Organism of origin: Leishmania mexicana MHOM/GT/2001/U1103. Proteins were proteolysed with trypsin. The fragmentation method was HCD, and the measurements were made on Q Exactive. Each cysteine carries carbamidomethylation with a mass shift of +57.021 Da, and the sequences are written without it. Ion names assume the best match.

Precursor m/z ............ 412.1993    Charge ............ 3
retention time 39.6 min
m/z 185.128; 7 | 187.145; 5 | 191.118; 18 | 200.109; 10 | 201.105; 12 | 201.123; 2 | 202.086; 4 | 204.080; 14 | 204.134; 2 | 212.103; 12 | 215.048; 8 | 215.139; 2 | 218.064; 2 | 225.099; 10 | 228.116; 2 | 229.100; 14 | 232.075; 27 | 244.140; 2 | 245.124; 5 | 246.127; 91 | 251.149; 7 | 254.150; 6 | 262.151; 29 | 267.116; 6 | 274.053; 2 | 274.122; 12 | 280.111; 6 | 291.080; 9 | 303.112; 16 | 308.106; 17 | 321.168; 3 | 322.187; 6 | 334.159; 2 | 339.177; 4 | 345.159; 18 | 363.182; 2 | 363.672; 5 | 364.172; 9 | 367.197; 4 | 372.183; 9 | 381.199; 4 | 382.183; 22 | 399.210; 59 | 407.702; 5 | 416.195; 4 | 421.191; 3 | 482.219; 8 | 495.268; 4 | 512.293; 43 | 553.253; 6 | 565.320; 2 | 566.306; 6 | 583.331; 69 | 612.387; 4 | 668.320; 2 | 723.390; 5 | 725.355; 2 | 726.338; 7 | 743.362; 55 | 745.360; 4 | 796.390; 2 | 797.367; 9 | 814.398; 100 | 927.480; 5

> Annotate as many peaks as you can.
y7 (814.398) | CI-CO internal (246.127) | y5 (583.331) | y3 (399.210) | y6 (743.362) | y4 (512.293) | y2 (262.151) | AC internal (232.075) | y3-NH3 (382.183) | CIA internal (345.159) | b2 (308.106) | ACA internal (303.112) | AC-CO internal (204.080) | CI internal (274.122) | y3++ (200.109) | HS internal (225.099) | y6++ (372.183) | y7-NH3 (797.367) | CAIH internal (482.219) | y6-NH3 (726.338) | IA internal (185.128) | IH internal (251.149) | AIH internal (322.187) | a2 (280.111) | y5-NH3 (566.306) | y8 (927.480) | y7++ (407.702) | y6-NH3++ (363.672) | y2-NH3 (245.124) | y3-H2O (381.199) | IACA internal (416.195) | y4-NH3 (495.268) | b3 (421.191) | y7-H2O (796.390) | y6-H2O (725.355) | y6-H2O++ (363.182) | y5-H2O (565.320) | y2-H2O (244.140)

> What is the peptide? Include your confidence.
FCIACAIHSR
Certainty: 0.99
Other candidates: none

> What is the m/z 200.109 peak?
Peak m/z 200.109 -> y3++: the last 3 residues (HSR), charge 2+.

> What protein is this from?
40S ribosomal protein S26 (LMXM_28_0540, E9AZL5), residues 77 to 86.